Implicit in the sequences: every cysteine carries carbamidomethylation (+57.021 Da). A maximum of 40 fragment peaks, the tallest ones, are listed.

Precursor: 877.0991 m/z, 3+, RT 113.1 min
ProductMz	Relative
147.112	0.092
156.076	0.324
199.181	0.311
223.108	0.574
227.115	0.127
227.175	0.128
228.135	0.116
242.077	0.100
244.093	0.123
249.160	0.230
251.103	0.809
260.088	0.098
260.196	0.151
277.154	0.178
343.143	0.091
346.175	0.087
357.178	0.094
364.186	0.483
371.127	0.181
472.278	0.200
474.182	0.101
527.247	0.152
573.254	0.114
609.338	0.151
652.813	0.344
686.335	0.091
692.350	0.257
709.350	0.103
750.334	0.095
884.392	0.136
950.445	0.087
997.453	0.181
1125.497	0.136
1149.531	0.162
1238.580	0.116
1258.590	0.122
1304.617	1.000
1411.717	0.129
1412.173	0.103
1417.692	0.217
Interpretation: SYIYLDTEAGVLPCNQIHTVQAH
Match probability: 90%
Modifications: only the fixed ones; Chemical formula: C116H177N31O37S; Calculated monoisotopic mass: 2628.2642 Da; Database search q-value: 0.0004; Observed mass: 2628.275 Da
Marked peaks:
1304.617 y11
251.103 b2
223.108 a2
364.186 b3
652.813 y11 2+
156.076 y1
692.350 y6
249.160 YI-CO internal
1417.692 y12
277.154 YI internal
527.247 b4
227.115 y2
228.135 VQ internal
709.350 y12 2+
750.334 PCNQIH internal
357.178 EAGV internal
346.175 b3-H2O

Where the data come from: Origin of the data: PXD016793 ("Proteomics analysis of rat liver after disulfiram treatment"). Taxonomy: Rattus norvegicus. Peptides were produced with trypsin as the protease. The mass spectrometer used was Q Exactive, with HCD as the fragmentation method.